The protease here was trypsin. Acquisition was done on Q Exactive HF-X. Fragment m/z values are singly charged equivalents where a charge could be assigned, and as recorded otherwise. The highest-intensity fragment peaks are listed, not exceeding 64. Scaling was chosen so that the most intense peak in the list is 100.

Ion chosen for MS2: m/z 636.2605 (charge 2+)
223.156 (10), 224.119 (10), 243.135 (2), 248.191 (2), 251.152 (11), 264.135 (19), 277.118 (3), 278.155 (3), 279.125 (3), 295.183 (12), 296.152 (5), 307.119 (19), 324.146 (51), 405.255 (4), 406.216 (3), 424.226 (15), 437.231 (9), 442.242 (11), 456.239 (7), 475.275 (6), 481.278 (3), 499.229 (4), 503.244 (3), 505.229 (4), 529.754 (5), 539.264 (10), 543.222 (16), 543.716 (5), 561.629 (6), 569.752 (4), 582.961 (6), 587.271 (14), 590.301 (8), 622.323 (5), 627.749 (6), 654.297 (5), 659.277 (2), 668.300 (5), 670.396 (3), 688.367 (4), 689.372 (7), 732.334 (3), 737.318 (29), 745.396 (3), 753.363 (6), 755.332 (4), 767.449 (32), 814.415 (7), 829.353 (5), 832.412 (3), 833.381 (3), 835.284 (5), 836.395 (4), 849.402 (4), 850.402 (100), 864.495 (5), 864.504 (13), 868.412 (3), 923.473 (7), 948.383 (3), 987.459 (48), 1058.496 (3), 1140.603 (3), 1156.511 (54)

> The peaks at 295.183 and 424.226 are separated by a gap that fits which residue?
The two peaks differ by 129.043; this matches glutamate (E), residue mass 129.043.

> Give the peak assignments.
223.156 internal HL-CO; 251.152 internal HL; 278.155 y2-NH3; 295.183 y2; 296.152 a2; 324.146 b2; 406.216 y3-H2O; 424.226 y3; 437.231 b3; 543.222 y8(2+); 587.271 precursor-H3PO4(2+); 627.749 precursor-NH3(2+); 668.300 y5; 737.318 y6-H3PO4; 850.402 y7-H3PO4; 948.383 y7; 987.459 y8-H3PO4

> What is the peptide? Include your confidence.
WHLS[Phospho]EDENR[Label:13C(6)]
Reliability: 0.99
Next best: none in contention

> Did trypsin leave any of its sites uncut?
None.